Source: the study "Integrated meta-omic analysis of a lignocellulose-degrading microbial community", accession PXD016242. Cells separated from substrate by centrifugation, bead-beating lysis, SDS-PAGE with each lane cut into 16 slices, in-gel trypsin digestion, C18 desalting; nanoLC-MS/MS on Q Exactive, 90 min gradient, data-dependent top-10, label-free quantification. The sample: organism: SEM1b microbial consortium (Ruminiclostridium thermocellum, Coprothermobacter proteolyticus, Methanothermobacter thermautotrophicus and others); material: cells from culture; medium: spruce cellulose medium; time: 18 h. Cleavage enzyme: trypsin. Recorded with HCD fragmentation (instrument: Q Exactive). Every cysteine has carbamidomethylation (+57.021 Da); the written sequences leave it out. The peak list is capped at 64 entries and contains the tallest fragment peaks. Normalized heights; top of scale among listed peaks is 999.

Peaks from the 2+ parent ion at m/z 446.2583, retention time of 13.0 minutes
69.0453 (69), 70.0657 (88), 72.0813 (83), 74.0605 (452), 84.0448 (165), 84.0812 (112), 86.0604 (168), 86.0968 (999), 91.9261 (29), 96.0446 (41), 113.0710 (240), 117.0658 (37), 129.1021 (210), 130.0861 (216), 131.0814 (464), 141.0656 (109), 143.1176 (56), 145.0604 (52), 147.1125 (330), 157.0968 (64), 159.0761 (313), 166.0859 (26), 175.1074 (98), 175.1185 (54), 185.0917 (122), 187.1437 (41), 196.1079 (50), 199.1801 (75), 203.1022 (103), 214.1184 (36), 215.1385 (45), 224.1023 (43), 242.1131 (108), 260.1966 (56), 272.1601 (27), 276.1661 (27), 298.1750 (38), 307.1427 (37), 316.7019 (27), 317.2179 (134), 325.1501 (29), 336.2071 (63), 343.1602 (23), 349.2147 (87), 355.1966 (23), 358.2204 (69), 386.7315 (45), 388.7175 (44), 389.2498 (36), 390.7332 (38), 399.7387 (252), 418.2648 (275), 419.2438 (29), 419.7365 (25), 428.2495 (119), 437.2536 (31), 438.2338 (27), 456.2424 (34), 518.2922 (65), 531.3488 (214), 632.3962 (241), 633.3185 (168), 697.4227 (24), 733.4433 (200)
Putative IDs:
1. GTTTITGLK [probable]
Elemental formula: C38H70N10O14; Precursor error: -5.9 ppm; Backbone bonds with an ion: 7 of 8; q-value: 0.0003; Protein match: 3-phosphoshikimate 1-carboxyvinyltransferase (aroA, A3DGD9); Species: Acetivibrio thermocellus; Measured neutral mass: 890.502 Da; Order not fixed by the main ion series: G1-T2
Fragment assignments:
74.0605	T immonium
84.0812	K-NH3 immonium
86.0968	L/I immonium
129.1021	y1-H2O
130.0861	y1-NH3
131.0814	a2
141.0656	b2-H2O
147.1125	y1
159.0761	b2
175.1074	internal TT-CO
185.0917	internal TT-H2O
187.1437	internal TI-CO
203.1022	internal TT
215.1385	internal TI
242.1131	b3-H2O
260.1966	y2
272.1601	internal ITG
316.7019	y6++
317.2179	y3
343.1602	b4-H2O
358.2204	y7-H2O++
418.2648	y4
437.2536	precursor-H2O++
456.2424	b5-H2O
531.3488	y5
632.3962	y6
733.4433	y7